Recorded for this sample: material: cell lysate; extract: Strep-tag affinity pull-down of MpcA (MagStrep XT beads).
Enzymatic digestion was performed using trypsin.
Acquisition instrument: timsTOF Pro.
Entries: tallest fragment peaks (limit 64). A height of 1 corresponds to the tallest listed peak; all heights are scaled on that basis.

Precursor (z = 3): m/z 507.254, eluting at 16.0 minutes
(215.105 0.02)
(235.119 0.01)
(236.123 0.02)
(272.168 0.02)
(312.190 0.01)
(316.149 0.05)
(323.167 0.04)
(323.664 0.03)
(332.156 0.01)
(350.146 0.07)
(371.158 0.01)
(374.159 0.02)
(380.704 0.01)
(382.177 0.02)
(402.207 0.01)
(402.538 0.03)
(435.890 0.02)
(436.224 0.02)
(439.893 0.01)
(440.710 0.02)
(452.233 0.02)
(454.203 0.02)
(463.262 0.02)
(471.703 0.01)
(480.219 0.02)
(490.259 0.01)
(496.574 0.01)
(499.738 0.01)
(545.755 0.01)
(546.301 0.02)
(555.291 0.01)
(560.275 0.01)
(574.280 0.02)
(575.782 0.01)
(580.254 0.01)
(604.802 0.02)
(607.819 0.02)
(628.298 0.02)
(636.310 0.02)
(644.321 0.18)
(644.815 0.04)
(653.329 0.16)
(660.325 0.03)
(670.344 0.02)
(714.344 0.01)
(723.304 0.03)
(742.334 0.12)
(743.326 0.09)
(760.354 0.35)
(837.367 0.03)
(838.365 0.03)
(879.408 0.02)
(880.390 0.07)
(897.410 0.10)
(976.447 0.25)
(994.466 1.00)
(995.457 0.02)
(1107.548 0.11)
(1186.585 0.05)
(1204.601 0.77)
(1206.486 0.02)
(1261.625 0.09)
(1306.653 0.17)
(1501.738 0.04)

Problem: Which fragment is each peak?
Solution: y5++ = 323.167, y6 +N[+0.9840] = 760.354, y7 +H = 897.410, y8 +P = 994.466, y9 +I = 1107.548, y10 +P = 1204.601, y10+++ = 402.207, y11++ +T = 653.329, y11+++ = 435.890, b2 +DV = 215.105, b3 +T = 316.149, b7++ = 380.704, y5-NH3 = 628.298, y6-NH3 = 743.326, y7-NH3 = 880.390, y11-H2O++ = 644.321, y11-NH3++ = 644.815, internal PH = 235.119, internal TPI = 312.190, internal PHN[+0.9840] = 350.146, internal GC[+57.0215]R = 374.159, internal PHN[+0.9840]GC[+57.0215]R = 723.304, y11+++ isotope = 436.224

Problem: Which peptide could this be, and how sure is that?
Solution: DVTPIPHN[+0.9840]GC[+57.0215]RPR
Chance of being right: 0.99